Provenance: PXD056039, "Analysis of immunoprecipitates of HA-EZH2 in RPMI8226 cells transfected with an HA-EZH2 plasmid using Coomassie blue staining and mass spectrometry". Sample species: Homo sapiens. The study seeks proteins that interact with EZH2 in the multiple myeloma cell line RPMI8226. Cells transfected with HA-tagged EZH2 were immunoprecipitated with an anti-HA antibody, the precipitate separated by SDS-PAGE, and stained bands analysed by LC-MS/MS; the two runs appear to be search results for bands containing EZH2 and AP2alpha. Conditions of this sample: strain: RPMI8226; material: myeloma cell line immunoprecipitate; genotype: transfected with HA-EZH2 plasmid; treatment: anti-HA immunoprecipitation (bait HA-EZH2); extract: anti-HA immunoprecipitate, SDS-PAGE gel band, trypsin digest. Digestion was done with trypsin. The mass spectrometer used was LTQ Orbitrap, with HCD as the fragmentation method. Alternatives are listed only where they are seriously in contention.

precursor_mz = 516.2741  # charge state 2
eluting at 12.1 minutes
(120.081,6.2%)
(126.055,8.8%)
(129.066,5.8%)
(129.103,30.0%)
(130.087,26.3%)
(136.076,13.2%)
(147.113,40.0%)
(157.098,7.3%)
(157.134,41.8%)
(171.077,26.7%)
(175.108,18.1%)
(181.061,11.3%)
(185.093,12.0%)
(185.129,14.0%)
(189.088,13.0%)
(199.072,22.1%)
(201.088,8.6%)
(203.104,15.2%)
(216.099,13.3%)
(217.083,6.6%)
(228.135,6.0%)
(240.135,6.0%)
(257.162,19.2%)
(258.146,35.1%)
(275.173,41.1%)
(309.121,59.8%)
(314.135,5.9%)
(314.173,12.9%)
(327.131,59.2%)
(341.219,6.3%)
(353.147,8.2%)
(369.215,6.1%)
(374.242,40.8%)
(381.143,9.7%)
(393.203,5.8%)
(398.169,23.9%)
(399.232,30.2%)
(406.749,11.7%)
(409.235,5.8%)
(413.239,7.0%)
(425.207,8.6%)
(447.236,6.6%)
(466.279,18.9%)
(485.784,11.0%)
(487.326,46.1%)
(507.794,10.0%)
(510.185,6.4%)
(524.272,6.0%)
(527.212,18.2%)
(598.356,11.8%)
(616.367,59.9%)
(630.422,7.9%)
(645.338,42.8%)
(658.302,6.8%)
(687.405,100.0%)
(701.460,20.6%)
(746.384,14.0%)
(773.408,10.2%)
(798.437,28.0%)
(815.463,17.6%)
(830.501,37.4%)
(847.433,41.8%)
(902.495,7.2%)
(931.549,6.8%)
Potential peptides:
1. ESQAELVQK - 0.99
Precursor mass error: +4.0 ppm
Intensity explained: 57%
Bonds covered: 8 of 8
Source protein: Leucine zipper putative tumor suppressor 2 (LZTS2, Q9BRK4)
Precursor neutral mass: 1030.534 Da
Residues the ladder does not order: none
Assigned peaks:
- y6, 687.405
- y5, 616.367
- b3-H2O, 327.131
- y4, 487.326
- y2, 275.173
- y3, 374.242
- y1, 147.113
- y2-NH3, 258.146
- y7-H2O++, 399.232
- y1-H2O, 129.103
- y7-NH3, 798.437
- y1-NH3, 130.087
- b4-H2O, 398.169
- b2-H2O, 199.072
- y2-H2O, 257.162
- b5-H2O, 527.212
- y7, 815.463
- int SQ, 216.099
- a2, 189.088
- int AEL, 314.173
- y5-H2O, 598.356
- int AE, 201.088
- y8, 902.495
- int AELV, 413.239
- b6, 658.302
- b2, 217.083
- int LVQ, 341.219
- int VQ, 228.135